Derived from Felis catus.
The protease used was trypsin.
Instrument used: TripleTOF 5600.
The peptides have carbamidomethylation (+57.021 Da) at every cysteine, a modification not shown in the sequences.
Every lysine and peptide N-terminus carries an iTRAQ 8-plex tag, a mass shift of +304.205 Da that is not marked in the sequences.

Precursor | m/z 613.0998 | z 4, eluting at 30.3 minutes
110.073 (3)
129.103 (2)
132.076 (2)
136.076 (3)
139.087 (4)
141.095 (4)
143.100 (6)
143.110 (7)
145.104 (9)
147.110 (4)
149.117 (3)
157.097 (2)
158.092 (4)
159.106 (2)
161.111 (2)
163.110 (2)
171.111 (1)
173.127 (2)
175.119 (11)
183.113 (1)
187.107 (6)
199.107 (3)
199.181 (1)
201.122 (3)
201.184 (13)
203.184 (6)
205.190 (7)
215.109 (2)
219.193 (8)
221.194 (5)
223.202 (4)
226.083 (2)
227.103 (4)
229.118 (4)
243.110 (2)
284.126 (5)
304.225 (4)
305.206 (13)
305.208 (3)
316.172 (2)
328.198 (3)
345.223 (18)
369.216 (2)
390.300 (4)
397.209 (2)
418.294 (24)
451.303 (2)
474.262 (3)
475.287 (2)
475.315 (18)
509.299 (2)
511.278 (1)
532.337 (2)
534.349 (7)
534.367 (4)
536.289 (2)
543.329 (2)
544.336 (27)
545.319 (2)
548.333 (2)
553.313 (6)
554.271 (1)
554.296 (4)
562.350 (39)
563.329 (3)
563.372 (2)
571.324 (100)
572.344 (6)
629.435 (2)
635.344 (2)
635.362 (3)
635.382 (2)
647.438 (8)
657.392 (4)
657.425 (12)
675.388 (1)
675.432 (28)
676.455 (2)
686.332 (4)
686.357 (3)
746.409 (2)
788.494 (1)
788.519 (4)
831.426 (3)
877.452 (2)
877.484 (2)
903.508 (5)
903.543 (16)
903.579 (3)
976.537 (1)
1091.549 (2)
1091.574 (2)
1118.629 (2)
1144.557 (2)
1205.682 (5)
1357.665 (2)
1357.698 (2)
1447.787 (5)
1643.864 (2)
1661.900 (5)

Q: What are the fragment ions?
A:
ion	m/z
y1+ +R	175.119
y3+ +GL	345.223
y4+ +E	474.262
y5+ +P	571.324
y6+ +D	686.357
y7+ +K	1118.629
y8+ +S	1205.682
y10+ +NQ	1447.787
y12+ +DV	1661.900
y12++	831.426
b1+ +I	418.294
b2+ +G	475.315
b3+ +S	562.350
b4+ +L	675.432
b5+ +I	788.519
b6+ +D	903.543
y1-NH3+	158.092
y3-NH3+	328.198
y5-H2O+	553.313
y5-NH3+	554.296
y12-H2O+	1643.864
b3-H2O+	544.336
b4-H2O+	657.425
a1+	390.300
a3+	534.349
a4+	647.438
int GL	171.111
int SL-CO	173.127
int SL-H2O	183.113
int PE-CO	199.107
int SL	201.122
int PE	227.103
int ID	229.118
int NQ	243.110
int PEG	284.126
int PEGL	397.209
int KD	548.333
int SKD	635.362

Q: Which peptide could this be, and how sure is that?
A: IGSLIDVNQSKDPEGLR (0.99)

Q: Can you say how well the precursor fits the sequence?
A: The calculated value is m/z 613.1022, and the resulting error is -3.9 ppm.